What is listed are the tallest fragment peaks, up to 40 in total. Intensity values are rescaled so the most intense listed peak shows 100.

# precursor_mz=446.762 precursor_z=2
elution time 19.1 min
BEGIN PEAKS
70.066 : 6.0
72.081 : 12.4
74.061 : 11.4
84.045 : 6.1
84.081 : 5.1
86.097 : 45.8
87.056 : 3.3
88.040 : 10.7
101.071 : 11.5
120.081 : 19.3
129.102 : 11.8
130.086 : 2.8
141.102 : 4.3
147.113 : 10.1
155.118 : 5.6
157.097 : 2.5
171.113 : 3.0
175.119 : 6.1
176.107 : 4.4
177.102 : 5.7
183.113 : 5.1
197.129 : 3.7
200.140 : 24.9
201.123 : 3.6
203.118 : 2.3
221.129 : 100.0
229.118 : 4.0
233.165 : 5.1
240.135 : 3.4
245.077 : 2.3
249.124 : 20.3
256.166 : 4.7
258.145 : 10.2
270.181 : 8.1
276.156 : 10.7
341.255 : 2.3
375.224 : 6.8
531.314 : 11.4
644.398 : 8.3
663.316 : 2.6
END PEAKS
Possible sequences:
1. TFIGVVEK: firm, 99%
Mods: none
Precursor neutral mass: 891.509 Da
Interpreted peaks: {"imm V": 72.081, "a1": 74.061, "imm E-H2O": 84.045, "imm K-NH3": 84.081, "imm L/I": 86.097, "imm F": 120.081, "y1-H2O": 129.102, "y1-NH3": 130.086, "y1": 147.113, "int(GV)": 157.097, "int(IG)": 171.113, "int(VE-CO)": 201.123, "a2": 221.129, "int(VE)": 229.118, "b2": 249.124, "int(GVV)": 256.166, "y2-H2O": 258.145, "int(IGV)": 270.181, "y2": 276.156, "y3": 375.224, "y5": 531.314, "y6": 644.398}

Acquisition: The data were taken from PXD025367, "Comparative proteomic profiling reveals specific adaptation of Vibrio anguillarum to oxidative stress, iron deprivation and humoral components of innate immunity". Sample source (organism): Vibrio anguillarum. Proteolysis: trypsin. Mass spectrometer: Q Exactive. Fragmentation method: HCD.